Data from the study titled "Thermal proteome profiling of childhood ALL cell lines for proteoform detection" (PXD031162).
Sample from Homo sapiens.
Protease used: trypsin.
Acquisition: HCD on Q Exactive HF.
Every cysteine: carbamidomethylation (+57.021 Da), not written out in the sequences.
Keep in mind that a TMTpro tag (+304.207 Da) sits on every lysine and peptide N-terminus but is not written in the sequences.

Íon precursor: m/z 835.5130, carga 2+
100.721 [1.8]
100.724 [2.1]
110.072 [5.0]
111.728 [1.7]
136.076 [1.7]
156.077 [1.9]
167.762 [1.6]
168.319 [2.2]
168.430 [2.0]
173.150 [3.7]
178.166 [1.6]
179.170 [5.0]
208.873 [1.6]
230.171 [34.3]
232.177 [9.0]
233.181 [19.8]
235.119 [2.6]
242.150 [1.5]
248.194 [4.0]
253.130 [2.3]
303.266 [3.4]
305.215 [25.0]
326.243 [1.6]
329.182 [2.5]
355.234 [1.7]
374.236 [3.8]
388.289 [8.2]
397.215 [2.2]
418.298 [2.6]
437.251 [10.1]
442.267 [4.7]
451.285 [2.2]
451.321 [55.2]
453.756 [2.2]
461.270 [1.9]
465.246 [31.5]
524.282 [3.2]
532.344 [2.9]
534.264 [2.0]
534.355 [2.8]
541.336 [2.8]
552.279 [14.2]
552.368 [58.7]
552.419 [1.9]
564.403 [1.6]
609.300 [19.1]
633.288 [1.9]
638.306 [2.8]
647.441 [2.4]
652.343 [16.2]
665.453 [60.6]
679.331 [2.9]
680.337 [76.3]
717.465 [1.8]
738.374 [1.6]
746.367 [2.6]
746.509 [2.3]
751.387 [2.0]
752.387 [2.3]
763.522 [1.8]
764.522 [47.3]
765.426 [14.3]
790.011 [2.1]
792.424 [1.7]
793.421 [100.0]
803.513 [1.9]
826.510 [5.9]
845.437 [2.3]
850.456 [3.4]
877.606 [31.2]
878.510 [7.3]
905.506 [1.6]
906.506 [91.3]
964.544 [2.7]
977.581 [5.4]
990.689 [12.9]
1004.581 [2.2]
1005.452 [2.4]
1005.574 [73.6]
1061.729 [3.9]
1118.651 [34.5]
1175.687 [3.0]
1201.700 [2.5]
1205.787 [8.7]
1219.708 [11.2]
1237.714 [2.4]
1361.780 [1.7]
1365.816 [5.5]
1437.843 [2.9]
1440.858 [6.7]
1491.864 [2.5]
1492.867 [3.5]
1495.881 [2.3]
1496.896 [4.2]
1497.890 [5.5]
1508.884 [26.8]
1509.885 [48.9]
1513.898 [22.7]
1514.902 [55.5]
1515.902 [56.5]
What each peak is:
451.321 y1
552.368 y2
665.453 y3
764.522 y4
877.606 y5
990.689 y6
1061.729 y7
1205.787 y9
465.246 b1
552.279 b2
609.300 b3
680.337 b4
793.421 b5
906.506 b6
1005.574 b7
1118.651 b8
1219.708 b9
534.355 y2-H2O
647.441 y3-H2O
746.509 y4-H2O
534.264 b2-H2O
1201.700 b9-H2O
437.251 a1
524.282 a2
652.343 a4
765.426 a5
878.510 a6
977.581 a7
826.510 prec-H2O(2+)
242.150 internal GAI
326.243 internal IIV
329.182 internal SGAI
355.234 internal GAII
305.215 intact tag
First choice: CSGAIIVLTK [99%]
Theoretical neutral mass: 1669.0094 Da; Error: +1.2 ppm; Intensity explained: 66%; Backbone bonds with an ion: 9 of 9; Protein match: Pyruvate kinase PKM (PKM, P14618); Position in protein: 424-433; Species: Homo sapiens; Precursor neutral mass: 1669.011 Da; Cleavage: one end was not made by the enzyme